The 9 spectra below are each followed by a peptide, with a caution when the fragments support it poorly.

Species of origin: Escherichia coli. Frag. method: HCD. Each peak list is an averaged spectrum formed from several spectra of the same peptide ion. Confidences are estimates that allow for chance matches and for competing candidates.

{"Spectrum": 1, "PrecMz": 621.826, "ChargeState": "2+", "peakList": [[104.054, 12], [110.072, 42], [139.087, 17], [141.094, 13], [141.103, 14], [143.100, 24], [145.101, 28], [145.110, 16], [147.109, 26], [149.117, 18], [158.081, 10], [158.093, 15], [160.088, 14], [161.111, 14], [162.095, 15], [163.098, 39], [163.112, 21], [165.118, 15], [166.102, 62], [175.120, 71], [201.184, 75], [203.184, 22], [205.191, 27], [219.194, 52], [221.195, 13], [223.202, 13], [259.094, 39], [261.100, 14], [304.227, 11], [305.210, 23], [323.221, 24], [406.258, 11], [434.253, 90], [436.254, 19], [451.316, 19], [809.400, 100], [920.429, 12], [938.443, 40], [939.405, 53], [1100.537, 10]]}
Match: [+304.2054]-EPFTGTMR
Estimated probability: 0.90
Other candidates: none in contention
Cleavages seen: 2 of 7
Order taken from the database: P2-M7
Annotated peaks: M immonium (104.05); y_1-NH3 (158.09); y_1 (175.12); tag ion (305.21); a_1 (406.26); b_1 (434.25); y_7 (809.40)

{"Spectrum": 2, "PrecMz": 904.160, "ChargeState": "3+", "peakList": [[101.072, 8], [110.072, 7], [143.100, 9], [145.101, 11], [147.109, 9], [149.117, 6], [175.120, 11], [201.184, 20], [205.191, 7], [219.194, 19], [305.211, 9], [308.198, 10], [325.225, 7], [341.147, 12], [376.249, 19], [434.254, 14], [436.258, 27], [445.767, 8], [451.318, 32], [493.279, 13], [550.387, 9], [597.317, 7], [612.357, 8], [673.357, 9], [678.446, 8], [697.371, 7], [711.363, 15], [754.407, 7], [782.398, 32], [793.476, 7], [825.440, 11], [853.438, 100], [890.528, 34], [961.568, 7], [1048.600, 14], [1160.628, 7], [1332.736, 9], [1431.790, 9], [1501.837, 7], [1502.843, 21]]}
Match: [+304.2054]-EYNAAPPLQGFGISAPDQVK[+304.2054]
Estimated probability: 0.99
Other candidates: none in contention
Cleavages seen: 13 of 19
Order taken from the database: P6-L8, Q9-I13
Annotated peaks: Q immonium (101.07); tag ion (305.21); internal PPL (308.20); internal PDQ (341.15); b_1 (434.25); internal PPLQ (436.26); y_5++ (445.77); y_1 (451.32); internal PPLQG (493.28); y_2 (550.39); b_2 (597.32); y_3 (678.45); b_3 (711.36); a_4 (754.41); b_4 (782.40); y_4 (793.48); a_5 (825.44); b_5 (853.44); y_5 (890.53); y_6 (961.57); y_7 (1048.60); b_8 (1160.63)

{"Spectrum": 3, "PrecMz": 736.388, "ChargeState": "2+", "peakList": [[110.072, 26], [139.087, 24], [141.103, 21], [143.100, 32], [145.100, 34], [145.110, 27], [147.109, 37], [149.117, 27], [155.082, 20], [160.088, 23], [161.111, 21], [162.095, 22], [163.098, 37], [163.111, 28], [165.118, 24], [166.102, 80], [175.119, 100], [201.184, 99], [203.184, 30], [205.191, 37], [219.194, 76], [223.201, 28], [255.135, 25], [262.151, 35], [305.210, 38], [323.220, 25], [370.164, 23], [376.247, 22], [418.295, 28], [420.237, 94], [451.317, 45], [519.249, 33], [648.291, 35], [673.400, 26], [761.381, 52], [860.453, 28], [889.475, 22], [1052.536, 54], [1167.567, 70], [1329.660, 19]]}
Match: [+304.2054]-DYSEGASGLLR
Estimated probability: 0.90
Other candidates: none in contention
Cleavages seen: 4 of 10
Order taken from the database: S3-E4, G5-L10
Annotated peaks: y_1 (175.12); tag ion (305.21); b_1 (420.24); y_7 (673.40); y_9 (889.48); y_10 (1052.54)

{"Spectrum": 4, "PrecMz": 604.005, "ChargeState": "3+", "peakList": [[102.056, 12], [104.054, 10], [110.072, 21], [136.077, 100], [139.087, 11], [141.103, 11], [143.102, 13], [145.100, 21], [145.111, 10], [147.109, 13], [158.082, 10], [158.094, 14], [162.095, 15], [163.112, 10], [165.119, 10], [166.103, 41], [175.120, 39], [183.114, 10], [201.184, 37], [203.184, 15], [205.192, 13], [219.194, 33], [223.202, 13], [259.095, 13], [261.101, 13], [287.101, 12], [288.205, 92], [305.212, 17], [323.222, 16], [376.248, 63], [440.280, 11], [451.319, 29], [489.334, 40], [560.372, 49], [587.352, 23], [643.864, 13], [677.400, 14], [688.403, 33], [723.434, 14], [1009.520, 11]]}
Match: [+304.2054]-ALAYN[+0.9840]GNLTALDLR
Estimated probability: 0.80
Other candidates: [+304.2054]-ALAYNGN[+0.9840]LTALDLR (prob. 0.15)
Annotated peaks (first sequence): Y immonium (136.08); y_1-NH3 (158.09); y_1 (175.12); internal N[+0.9840]GN (287.10); y_2 (288.21); tag ion (305.21); b_1 (376.25); b_2 (489.33); b_3 (560.37); y_5 (587.35); y_6 (688.40); b_4 (723.43); b_7 (1009.52)

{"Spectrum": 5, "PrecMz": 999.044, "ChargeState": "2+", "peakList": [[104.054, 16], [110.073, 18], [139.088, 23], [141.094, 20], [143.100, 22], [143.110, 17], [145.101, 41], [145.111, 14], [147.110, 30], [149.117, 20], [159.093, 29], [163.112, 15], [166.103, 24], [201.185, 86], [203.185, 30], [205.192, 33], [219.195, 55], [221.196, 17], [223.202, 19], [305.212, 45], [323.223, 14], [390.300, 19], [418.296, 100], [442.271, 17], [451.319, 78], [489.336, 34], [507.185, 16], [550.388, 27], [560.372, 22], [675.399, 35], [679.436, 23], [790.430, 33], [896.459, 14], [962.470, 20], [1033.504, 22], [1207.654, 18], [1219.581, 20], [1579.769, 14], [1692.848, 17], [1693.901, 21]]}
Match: [+304.2054]-IAADN[+0.9840]GDAWVEVK[+304.2054]
Estimated probability: 0.99
Other candidates: none in contention
Cleavages seen: 11 of 12
Order taken from the database: G6-D7
Annotated peaks: W immonium (159.09); tag ion (305.21); a_1 (390.30); b_1 (418.30); y_1 (451.32); b_2 (489.34); y_2 (550.39); b_3 (560.37); b_4 (675.40); y_3 (679.44); b_5 (790.43); b_7 (962.47); b_8 (1033.50); y_8 (1207.65); b_9 (1219.58); y_12 (1579.77)

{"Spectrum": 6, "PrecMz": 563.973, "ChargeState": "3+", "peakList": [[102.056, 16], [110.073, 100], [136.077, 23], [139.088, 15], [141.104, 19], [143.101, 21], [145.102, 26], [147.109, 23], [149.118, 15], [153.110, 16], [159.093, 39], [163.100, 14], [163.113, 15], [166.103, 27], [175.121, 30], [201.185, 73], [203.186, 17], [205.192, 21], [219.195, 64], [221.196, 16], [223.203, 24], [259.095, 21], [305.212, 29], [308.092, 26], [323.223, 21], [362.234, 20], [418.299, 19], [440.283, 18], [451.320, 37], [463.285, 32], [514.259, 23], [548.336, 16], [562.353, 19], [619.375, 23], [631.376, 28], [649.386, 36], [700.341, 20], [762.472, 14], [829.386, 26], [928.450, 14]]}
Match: [+304.2054]-GTVSLVEWHMAR
Estimated probability: 0.99
Other candidates: none in contention
Cleavages seen: 9 of 11
Order taken from the database: H9-A11
Annotated peaks: E immonium (102.06); H immonium (110.07); W immonium (159.09); y_1 (175.12); tag ion (305.21); b_1 (362.23); b_2 (463.29); y_4 (514.26); b_3 (562.35); b_4-H2O (631.38); b_4 (649.39); y_5 (700.34); b_5 (762.47); y_6 (829.39); y_7 (928.45)

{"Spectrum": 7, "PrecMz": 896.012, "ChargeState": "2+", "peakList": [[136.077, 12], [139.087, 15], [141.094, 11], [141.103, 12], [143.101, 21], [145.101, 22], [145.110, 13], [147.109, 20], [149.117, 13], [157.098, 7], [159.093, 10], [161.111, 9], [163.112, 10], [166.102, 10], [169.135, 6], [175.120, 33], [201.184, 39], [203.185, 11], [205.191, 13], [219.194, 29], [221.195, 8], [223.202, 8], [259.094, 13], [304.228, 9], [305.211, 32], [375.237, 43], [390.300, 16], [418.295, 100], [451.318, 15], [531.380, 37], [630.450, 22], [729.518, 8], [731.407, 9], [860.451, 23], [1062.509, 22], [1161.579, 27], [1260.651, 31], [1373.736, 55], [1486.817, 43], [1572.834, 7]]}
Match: [+304.2054]-IIVVSDEVAADTVR
Estimated probability: 0.99
Other candidates: none in contention
Cleavages seen: 8 of 13
Order taken from the database: S5-D6, V8-D11, T12-V13
Annotated peaks: y_1 (175.12); tag ion (305.21); y_3 (375.24); a_1 (390.30); b_1 (418.30); b_2 (531.38); b_3 (630.45); b_4 (729.52); y_7 (731.41); y_8 (860.45); y_10 (1062.51); y_11 (1161.58); y_12 (1260.65); y_13 (1373.74)

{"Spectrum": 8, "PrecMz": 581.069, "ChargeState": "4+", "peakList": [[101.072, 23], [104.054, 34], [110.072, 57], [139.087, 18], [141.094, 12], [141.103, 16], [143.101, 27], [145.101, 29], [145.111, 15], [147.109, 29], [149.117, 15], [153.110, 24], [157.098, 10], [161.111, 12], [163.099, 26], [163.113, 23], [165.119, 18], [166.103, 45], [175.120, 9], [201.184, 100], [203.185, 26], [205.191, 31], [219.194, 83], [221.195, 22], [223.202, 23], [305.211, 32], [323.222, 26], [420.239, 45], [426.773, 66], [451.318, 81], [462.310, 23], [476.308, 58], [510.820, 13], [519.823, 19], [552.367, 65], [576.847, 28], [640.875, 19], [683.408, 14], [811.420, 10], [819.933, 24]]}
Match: [+304.2054]-DK[+304.2054]VSNQQDDMTK[+304.2054]
Estimated probability: 0.99
Other candidates: none in contention
Cleavages seen: 9 of 11
Order taken from the database: Q7-D9
Annotated peaks: Q immonium (101.07); M immonium (104.05); tag ion (305.21); b_1 (420.24); b_2++ (426.77); y_1 (451.32); b_3++ (476.31); b_4-H2O++ (510.82); b_4++ (519.82); y_2 (552.37); b_5++ (576.85); b_6++ (640.88); y_3 (683.41); b_9-NH3++ (811.42); b_9++ (819.93)

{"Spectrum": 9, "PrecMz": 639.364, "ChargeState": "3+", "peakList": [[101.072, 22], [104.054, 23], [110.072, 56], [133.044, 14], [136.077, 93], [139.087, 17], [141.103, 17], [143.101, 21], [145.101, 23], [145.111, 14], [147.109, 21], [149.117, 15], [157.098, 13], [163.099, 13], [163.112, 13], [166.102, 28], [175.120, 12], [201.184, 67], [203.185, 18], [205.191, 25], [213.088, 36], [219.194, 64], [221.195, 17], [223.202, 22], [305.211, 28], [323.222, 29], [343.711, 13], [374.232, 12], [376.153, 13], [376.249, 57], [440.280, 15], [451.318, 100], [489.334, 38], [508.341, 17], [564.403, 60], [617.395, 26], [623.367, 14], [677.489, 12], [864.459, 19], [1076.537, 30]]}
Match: [+304.2054]-ALQC[+57.0215]SPDYLLK[+304.2054]
Estimated probability: 0.99
Other candidates: none in contention
Cleavages seen: 8 of 10
Order taken from the database: C4-S5, P6-D7
Annotated peaks: Q immonium (101.07); C(cam) immonium (133.04); Y immonium (136.08); tag ion (305.21); internal PDY (376.15); b_1 (376.25); y_1 (451.32); b_2 (489.33); y_2 (564.40); b_3 (617.40); y_3 (677.49); b_5 (864.46); b_7 (1076.54)